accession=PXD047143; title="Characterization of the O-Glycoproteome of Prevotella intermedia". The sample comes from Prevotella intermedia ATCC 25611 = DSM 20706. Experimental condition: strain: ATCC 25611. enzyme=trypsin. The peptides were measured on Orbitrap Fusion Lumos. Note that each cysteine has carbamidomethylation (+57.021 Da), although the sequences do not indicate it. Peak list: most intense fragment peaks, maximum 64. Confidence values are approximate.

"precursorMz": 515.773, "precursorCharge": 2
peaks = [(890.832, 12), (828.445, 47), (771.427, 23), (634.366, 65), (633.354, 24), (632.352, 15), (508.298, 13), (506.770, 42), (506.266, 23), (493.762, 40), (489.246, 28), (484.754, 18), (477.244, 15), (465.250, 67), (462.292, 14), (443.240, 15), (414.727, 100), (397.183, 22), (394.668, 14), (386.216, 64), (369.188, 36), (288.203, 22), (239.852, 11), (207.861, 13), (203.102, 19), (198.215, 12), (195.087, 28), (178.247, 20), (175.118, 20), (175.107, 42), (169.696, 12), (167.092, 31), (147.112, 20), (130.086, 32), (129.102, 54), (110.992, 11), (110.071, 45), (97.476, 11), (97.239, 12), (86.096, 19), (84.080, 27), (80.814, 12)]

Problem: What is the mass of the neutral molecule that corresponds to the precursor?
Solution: M = (m/z − 1.00728) × 2 = 1029.531 Da.

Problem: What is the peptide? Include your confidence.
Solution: TTGHKW(+31.99)LR
Match confidence: fairly high

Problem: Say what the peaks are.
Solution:
  175.118 y1 +R
  288.203 y2 +L
  506.266 y3 +W(+31.99)
  634.366 y4 +K
  771.427 y5 +H
  386.216 y5 2+
  828.445 y6 +G
  414.727 y6 2+
  465.250 y7 2+ +T
  203.102 b2 +TT
  397.183 b4 +GH
  489.246 y3-NH3
  175.107 a2
  369.188 a4
  506.770 p-H2O 2+
  167.092 int. GH-CO
  195.087 int. GH
  84.080 imm K-NH3
  86.096 imm L/I
  110.071 imm H

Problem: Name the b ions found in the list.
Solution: b2 and b4.

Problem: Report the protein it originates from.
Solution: OmpA family protein (CLI71_07810, A0A2A6EE60), residues 43 to 50 (other genes whose proteins hold it: 1).

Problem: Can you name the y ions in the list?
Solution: y1, y2, y3, y4, y5, y6 and y7.